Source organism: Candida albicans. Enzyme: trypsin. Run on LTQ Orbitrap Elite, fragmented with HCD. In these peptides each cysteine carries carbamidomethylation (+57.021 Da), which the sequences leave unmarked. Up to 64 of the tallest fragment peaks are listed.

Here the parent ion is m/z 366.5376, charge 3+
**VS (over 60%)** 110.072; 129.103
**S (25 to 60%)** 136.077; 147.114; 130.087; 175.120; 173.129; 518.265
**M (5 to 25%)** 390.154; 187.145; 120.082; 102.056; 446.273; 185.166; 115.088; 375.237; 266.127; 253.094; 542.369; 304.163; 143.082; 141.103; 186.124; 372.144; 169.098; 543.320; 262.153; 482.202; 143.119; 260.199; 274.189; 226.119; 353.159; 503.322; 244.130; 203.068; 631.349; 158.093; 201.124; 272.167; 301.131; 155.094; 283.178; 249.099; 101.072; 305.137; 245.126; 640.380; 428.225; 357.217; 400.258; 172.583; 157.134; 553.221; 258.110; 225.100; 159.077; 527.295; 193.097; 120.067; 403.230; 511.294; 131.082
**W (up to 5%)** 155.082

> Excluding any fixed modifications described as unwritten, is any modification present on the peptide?
None to report.

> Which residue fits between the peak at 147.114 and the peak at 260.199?
The step is 113.085; leucine or isoleucine (L/I) has residue mass 113.084 and matches it.

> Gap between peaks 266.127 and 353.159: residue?
Gap of 87.032 observed, consistent with residue mass 87.032 for serine (S).

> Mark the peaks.
110.07 H immonium
129.10 y1-H2O
147.11 y1
130.09 y1-NH3
102.06 E immonium
266.13 b2
482.20 b4
260.20 y2
353.16 b3
503.32 y4
249.10 b2-NH3
101.07 Q immonium
357.22 int(LDK)

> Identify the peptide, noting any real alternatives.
{"HQSELDKLK": "near certain, 99%"}